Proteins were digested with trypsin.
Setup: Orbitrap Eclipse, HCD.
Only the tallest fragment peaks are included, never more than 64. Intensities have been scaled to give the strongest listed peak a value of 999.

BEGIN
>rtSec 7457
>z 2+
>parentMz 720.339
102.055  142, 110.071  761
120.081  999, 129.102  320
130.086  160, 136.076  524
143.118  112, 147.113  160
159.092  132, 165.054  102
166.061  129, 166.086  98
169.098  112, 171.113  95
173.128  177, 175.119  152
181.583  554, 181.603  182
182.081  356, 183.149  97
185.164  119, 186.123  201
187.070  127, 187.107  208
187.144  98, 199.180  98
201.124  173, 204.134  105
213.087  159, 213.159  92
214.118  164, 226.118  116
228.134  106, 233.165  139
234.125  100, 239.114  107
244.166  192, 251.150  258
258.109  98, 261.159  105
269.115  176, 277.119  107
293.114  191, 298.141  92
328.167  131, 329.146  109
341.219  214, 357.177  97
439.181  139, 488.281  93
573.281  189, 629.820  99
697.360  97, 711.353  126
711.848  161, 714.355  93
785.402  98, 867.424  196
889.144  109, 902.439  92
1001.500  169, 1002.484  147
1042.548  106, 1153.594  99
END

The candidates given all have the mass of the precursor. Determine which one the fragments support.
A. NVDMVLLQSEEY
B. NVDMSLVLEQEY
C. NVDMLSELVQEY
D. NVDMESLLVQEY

(C)
Series b and y, matched ions: 3 for A, 5 for B, 8 for C and 6 for D.

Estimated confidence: almost certain, 99%
Annotated peaks: [(102.06, "immonium E"), (136.08, "immonium Y"), (182.08, "y1"), (186.12, "a2"), (214.12, "b2"), (293.11, "y2-H2O"), (329.15, "b3"), (341.22, "internal LVQ"), (357.18, "internal VQE"), (439.18, "y3"), (573.28, "b5"), (867.42, "y7"), (902.44, "b8"), (1001.50, "b9")]